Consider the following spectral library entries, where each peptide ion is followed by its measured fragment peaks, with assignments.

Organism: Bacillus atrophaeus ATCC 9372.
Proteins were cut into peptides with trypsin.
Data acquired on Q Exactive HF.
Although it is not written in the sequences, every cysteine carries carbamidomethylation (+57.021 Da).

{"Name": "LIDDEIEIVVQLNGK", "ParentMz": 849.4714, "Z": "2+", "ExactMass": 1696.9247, "mzs": [120.081,129.102,130.086,136.076,147.113,157.133,159.091,159.112,175.118,183.149,185.165,187.108,199.180,204.133,215.138,227.101,227.174,228.133,243.134,245.075,258.143,318.177,325.186,342.201,355.161,358.159,360.103,431.261,457.226,473.183,542.291,558.274,559.322,573.351,586.269,658.388,699.353,702.352,715.312,731.327,735.357,757.459,765.375,814.375,828.393,835.398,840.419,870.540,914.474,927.452,938.436,985.970,986.480,999.582,1000.569,1016.521,1017.504,1018.522,1036.008,1112.666,1177.575,1241.690,1356.712,1471.746], "intensities": [43,48,11,46,18,13,22,14,28,10,12,17,100,16,20,12,28,15,24,10,17,26,13,14,12,12,24,31,13,40,22,12,35,11,35,48,15,10,23,12,10,56,11,17,28,23,11,33,29,10,13,13,19,75,25,11,22,11,12,31,11,13,13,39], "ion": ["","y(1)-H2O","y(1)-NH3","","y(1)","","","","","","","y(2)-NH3","a(2)","y(2)","int EI-CO","","b(2)","int VQ","int EI","int DE","","y(3)","","b(3)","","int DEI","int DDE","y(4)","b(4)","int IDDE","y(5)-NH3","a(5)","y(5)","","b(5)","y(6)","b(6)","","","","","y(7)","","","b(7)","","","y(8)","","","","","","y(9)","","","","","","y(10)","","y(11)","y(12)","y(13)"]}
Reliability: 99%

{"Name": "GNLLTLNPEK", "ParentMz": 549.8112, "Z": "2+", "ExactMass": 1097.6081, "mzs": [82.893,84.045,84.081,85.324,86.097,93.849,101.071,102.055,107.945,110.071,120.081,125.507,127.050,129.102,130.086,136.075,147.112,155.045,159.091,169.097,172.071,175.118,181.095,199.179,215.139,227.101,227.174,233.163,239.095,240.134,247.108,257.159,258.143,261.159,285.155,303.423,324.123,353.219,373.206,397.206,410.201,412.243,420.755,444.305,487.257,494.292,523.376,666.372,701.387,702.381,814.462,815.476,822.492,823.488,840.497,928.542,967.486,1067.815], "intensities": [3,10,30,4,86,4,6,6,4,18,22,4,5,38,9,15,15,4,5,5,34,14,4,5,5,5,5,24,8,12,5,7,4,6,14,7,4,4,26,6,4,9,100,10,8,22,5,6,19,16,11,9,7,8,14,5,5,4], "ion": ["","E-H2O immonium","K-NH3 immonium","","L/I immonium","","","E immonium","","","","","","y(1)-H2O","y(1)-NH3","","y(1)","b(2)-NH3","","","b(2)","","","","","","","","","","","a(3)","y(2)-H2O","","b(3)","","","","y(3)","","","","","","y(4)","","","","y(6)","","y(7)","","","","","","",""]}
Reliability: 99%

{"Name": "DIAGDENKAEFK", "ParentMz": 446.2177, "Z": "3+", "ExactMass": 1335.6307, "mzs": [98.984,101.071,102.055,110.071,120.081,129.066,129.102,130.086,133.061,141.102,147.112,149.044,155.118,156.101,167.055,168.055,173.128,175.119,183.112,201.123,208.952,217.137,223.063,225.043,226.043,226.118,229.118,244.092,245.076,262.139,265.876,276.170,283.887,294.181,318.921,341.019,342.018,343.013,345.142,359.028,360.028,361.025,373.133,405.213,405.881,423.225,424.217,430.089,433.222,490.736,494.257,510.731,514.232,519.247,546.252,554.766,623.355,632.321,645.363,668.302,736.392,744.312,815.348,980.465], "intensities": [2,2,4,2,8,5,22,9,3,6,19,7,2,9,10,3,3,3,5,100,3,2,5,5,2,2,9,6,2,4,2,3,3,18,3,6,8,2,2,42,56,25,2,2,3,3,4,6,2,5,8,2,3,14,2,19,2,4,4,2,5,2,6,2], "ion": ["","int AG-CO","E immonium","","F immonium","int AG","y(1)-H2O","y(1)-NH3","","","y(1)","","","","","","","","","a(2)","","","","","","","b(2)","int EN","int DE","","","y(2)-H2O","","y(2)","","","","","","","","","int AGDE","y(3)-H2O","","y(3)","y(7)-H2O^2","","y(7)^2","y(8)^2","y(4)","y(9)-NH3^2","","y(9)^2","y(10)-NH3^2","y(10)^2","","","","","y(6)","","","y(8)"]}
Reliability: 99%

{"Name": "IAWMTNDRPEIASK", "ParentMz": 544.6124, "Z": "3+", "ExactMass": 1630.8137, "mzs": [120.081,129.065,129.102,130.086,131.081,136.076,141.102,147.076,147.112,155.117,157.060,157.133,159.076,159.091,175.071,175.119,183.113,185.127,200.139,201.124,216.098,228.097,228.134,234.143,290.131,305.181,325.186,374.237,438.268,509.561,509.897,516.241,565.796,566.289,572.714,573.738,584.375,604.743,620.248,628.780,629.263,631.314,637.786,638.279,638.765,672.272,672.782,684.293,684.795,693.303,697.457,702.309,707.299,715.837,724.352,758.849,759.868,763.842,784.492,841.511,912.549,1130.571,1214.543,1261.601], "intensities": [18,17,43,24,8,24,8,23,34,18,30,34,9,46,20,9,21,19,89,8,11,24,15,23,8,8,19,13,9,14,16,7,22,9,9,18,100,21,11,13,32,28,47,44,11,23,9,12,19,54,20,50,22,10,39,16,22,11,17,44,23,12,8,8], "ion": ["","","y(1)-H2O","y(1)-NH3","","","","","y(1)","","","a(2)","","W immonium","","","","b(2)","","y(4)-NH3^2","","","","y(2)","","y(3)","","","","","","","y(10)^2","","","","","","","","","y(11)^2","","","","","","","","","","","","y(12)-NH3^2","y(12)^2","","y(13)^2","","","","","y(10)","b(10)","y(11)"]}
Reliability: 99%